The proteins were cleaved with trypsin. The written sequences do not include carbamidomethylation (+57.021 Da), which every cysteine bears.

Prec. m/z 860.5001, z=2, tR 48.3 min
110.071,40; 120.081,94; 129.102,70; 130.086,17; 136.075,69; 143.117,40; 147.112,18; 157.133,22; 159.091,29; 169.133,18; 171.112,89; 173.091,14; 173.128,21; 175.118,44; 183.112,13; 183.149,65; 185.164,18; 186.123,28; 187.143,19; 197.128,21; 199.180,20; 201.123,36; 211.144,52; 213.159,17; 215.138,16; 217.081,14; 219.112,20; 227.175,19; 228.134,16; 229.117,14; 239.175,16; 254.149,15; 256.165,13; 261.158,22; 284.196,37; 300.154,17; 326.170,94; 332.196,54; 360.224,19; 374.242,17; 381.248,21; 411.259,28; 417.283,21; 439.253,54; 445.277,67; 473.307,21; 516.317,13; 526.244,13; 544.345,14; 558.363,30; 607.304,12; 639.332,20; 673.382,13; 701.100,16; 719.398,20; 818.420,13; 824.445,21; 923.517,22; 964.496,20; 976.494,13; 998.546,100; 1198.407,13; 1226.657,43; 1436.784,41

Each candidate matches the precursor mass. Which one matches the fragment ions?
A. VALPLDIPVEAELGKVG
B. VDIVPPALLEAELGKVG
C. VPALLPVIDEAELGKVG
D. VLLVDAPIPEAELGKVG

A = VALPLDIPVEAELGKVG.

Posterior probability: 0.99
What each peak is:
- 360.224: y4
- 473.307: y5
- 673.382: y7
- 998.546: y10
- 1226.657: y12
- 1436.784: y14
- 171.112: b2
- 284.196: b3
- 381.248: b4
- 143.117: a2
- 300.154: int VEA
- 326.170: int PLD
- 439.253: int LPLD
- 639.332: int PVEAEL